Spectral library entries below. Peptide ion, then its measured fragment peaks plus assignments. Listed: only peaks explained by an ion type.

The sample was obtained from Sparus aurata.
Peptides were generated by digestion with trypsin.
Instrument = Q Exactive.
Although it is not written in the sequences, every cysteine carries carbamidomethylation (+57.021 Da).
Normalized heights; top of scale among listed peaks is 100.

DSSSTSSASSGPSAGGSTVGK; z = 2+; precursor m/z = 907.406
129.102	15	y1-H2O+
175.072	17	a2+
203.067	17	b2+
204.135	39	y2+
272.088	33	b3-H2O+
303.202	14	y3+
359.120	29	b4-H2O+
404.249	16	y4+
460.168	18	b5-H2O+
605.327	60	y7+
676.356	17	y8+
810.318	16	b9+
860.447	70	y10+
917.468	100	y11+
1004.502	82	y12+
1091.535	82	y13+
1162.569	37	y14+
1249.602	37	y15+
1336.640	52	y16+
Est. probability: 0.99

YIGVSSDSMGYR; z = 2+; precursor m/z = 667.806
112.087	8	Imm-R-NH3
136.076	80	Imm-Y
171.112	8	internal-IG
175.119	12	y1+
249.159	100	a2+
277.154	25	b2+
334.175	27	b3+
613.275	29	y5+
815.333	13	y7+
902.366	43	y8+
1058.454	65	y10+
Est. probability: 0.99